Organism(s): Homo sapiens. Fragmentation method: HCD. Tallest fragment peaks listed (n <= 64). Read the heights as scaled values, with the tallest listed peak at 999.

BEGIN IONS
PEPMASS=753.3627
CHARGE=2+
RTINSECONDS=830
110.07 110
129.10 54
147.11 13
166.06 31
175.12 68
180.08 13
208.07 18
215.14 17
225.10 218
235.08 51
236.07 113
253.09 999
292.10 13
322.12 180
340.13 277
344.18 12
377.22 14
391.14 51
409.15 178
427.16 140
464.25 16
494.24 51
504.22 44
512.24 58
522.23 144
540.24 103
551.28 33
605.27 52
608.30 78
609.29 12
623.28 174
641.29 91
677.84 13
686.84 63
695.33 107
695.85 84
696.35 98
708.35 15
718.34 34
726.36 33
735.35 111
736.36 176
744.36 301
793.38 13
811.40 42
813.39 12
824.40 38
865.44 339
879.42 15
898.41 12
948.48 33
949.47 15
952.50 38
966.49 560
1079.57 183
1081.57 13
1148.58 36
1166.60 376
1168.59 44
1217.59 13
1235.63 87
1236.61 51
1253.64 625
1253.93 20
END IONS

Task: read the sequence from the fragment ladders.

With m/z 753.3627 and charge 2+, the precursor has a neutral mass of 1504.711 Da.

The y ladder begins at 19.018 (water plus a proton) and is read from the C-terminus:
y1 175.12: +156.10 = R
y3 377.22: +202.10 = a mass that would fit T + T
y4 464.25: +87.03 = S
y5 551.28: +87.03 = S
y6 608.30: +57.02 = G
y7 695.33: +87.03 = S
y9 865.44: +170.11 = a gap, perhaps A + V, or G + L/I
y10 966.49: +101.05 = T
y11 1079.57: +113.08 = L/I
y12 1166.60: +87.03 = S
y13 1253.64: +87.04 = S
Going from the last y ion to the whole peptide (MH+): 252.08 = a gap, perhaps D + H

b ions, from the N-terminus, starting at a proton (1.007):
b2 253.09: +252.08 = a gap, perhaps D + H
b3 340.13: +87.04 = S
b4 427.16: +87.03 = S
b5 540.24: +113.08 = L/I
b6 641.29: +101.05 = T
b8 811.40: +170.11 = a gap, perhaps A + V, or G + L/I

So far the sequence reads <gap 252.08>SSLT<gap 170.11>SGSS<gap 202.10>R, with masses in place of the unread parts. I and L are not distinguished.

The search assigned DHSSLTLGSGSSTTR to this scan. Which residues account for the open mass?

252.08 = DH (calculated 252.086)
170.11 = LG (calculated 170.106)
202.10 = TT (calculated 202.095)
The whole peptide comes to 1504.712 Da, against 1504.711 measured.

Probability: 99%
Fragment assignments: 110.07 is H immonium, 175.12 is y1, 215.14 is int. LT, 225.10 is a2, 235.08 is b2-H2O, 253.09 is b2, 322.12 is b3-H2O, 340.13 is b3, 377.22 is y3, 409.15 is b4-H2O, 427.16 is b4, 464.25 is y4, 522.23 is b5-H2O, 540.24 is b5, 551.28 is y5, 608.30 is y6, 623.28 is b6-H2O, 641.29 is b6, 686.84 is y14-H2O++, 695.33 is y7, 695.85 is y14++, 736.36 is b7-H2O, 744.36 is parent-H2O++, 793.38 is b8-H2O, 811.40 is b8, 865.44 is y9, 948.48 is y10-H2O, 949.47 is y10-NH3, 966.49 is y10, 1079.57 is y11, 1148.58 is y12-H2O, 1166.60 is y12, 1235.63 is y13-H2O, 1236.61 is y13-NH3, 1253.64 is y13